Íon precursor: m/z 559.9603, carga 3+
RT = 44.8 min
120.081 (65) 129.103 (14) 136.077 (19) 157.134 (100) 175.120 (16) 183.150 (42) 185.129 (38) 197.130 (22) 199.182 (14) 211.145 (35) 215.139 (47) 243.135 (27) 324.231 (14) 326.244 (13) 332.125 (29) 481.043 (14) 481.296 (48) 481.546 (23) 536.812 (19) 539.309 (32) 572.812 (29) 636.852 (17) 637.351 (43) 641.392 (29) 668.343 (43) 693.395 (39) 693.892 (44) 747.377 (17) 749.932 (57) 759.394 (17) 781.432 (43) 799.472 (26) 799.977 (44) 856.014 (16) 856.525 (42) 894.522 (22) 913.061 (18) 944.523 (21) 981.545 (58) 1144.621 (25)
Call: ALDSFYSLLEHLNR
P(correct): 99%
Modifications: none | Elemental formula: C76H116N20O23 | Monoisotopic mass: 1676.8522 Da | Error: +4.1 ppm | Matched intensity: 49% | Cleavages seen: 8 of 13 | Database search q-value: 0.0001
What each peak is: 120.081 = imm F | 136.077 = imm Y | 157.134 = a2 | 175.120 = y1 | 185.129 = b2 | 215.139 = int LE-CO | 243.135 = int LE | 539.309 = y4 | 572.812 = y9(2+) | 637.351 = y10-H2O(2+) | 668.343 = y5 | 747.377 = y12(2+) | 781.432 = y6 | 894.522 = y7 | 981.545 = y8 | 1144.621 = y9

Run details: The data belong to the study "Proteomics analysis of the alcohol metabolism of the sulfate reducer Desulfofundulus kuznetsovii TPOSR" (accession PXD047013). Organism(s): Desulfofundulus sp. TPOSR. The study asks which enzymes a newly isolated thermophilic sulfate reducer uses to oxidise methanol, since its methyl transferase operon is incomplete. Cells were grown with sulfate and methanol, ethanol or lactate as electron donor, in medium with or without cobalt and vitamin B12, and whole-cell proteomes were compared by label-free quantification. Recorded for this sample: strain: TPOSR (DSM 110707); genome: GCF_011393055.1; material: cells; treatment: lactate (20 mM) as electron donor; time: mid-exponential phase. Proteins were proteolysed with trypsin. Note that the data were acquired on Orbitrap Exploris 480 with HCD fragmentation.